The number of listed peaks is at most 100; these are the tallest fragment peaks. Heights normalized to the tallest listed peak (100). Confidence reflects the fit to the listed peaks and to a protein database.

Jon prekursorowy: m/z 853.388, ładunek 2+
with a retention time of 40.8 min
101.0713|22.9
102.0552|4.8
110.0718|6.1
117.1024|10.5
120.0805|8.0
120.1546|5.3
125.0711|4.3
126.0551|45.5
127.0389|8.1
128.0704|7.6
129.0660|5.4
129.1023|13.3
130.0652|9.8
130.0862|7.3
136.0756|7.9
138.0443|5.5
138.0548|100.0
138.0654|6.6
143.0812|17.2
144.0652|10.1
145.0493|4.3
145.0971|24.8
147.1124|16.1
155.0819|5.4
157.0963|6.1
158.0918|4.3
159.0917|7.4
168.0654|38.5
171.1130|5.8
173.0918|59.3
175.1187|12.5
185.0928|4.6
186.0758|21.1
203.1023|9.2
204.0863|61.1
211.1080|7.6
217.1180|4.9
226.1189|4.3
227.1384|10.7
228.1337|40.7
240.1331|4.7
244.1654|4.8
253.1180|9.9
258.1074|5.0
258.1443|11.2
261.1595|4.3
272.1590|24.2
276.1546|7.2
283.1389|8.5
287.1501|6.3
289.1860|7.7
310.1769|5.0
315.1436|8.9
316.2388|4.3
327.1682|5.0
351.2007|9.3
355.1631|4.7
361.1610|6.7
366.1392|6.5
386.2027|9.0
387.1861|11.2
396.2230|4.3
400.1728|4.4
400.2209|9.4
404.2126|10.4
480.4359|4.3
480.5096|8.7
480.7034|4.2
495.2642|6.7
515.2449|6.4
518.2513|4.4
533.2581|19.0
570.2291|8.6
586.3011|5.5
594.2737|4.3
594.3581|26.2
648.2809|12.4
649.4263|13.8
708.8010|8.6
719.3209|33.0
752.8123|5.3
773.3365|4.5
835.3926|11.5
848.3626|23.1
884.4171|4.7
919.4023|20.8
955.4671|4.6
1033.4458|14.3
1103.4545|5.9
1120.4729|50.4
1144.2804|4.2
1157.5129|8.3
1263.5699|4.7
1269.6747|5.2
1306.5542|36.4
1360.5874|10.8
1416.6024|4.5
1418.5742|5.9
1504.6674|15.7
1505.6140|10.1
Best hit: TAVQWSNAEADEQEK (prob. 0.99)
Chemical formula: C71H108N20O29
Calculated mass: 1704.7591 Da
Taxon: Drosophila melanogaster
Precursor neutral mass: 1704.761 Da
Residues whose order the peaks leave open: T1-A2
Interpreted peaks: 173.0918 is b2 | 1120.4729 is y10 | 1306.5542 is y11 | 719.3209 is y6 | 145.0971 is a2 | 272.1590 is b3 | 848.3626 is y7 | 101.0713 is imm. Q | 919.4023 is y8 | 533.2581 is y4 | 147.1124 is y1 | 1033.4458 is y9 | 129.1023 is y1-H2O | 648.2809 is y5 | 387.1861 is y3-NH3 | 258.1443 is y2-H2O | 404.2126 is y3 | 400.2209 is b4 | 386.2027 is y3-H2O | 708.8010 is y12-H2O++ | 159.0917 is imm. W | 130.0862 is y1-NH3 | 276.1546 is y2 | 515.2449 is y4-H2O | 1103.4545 is y10-NH3 | 586.3011 is b5 | 155.0819 is b2-H2O | 102.0552 is imm. E | 244.1654 is a3 | 1416.6024 is y12-H2O

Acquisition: The sample material stems from Drosophila melanogaster. Proteolysis was carried out with trypsin. Measured on Q Exactive (HCD).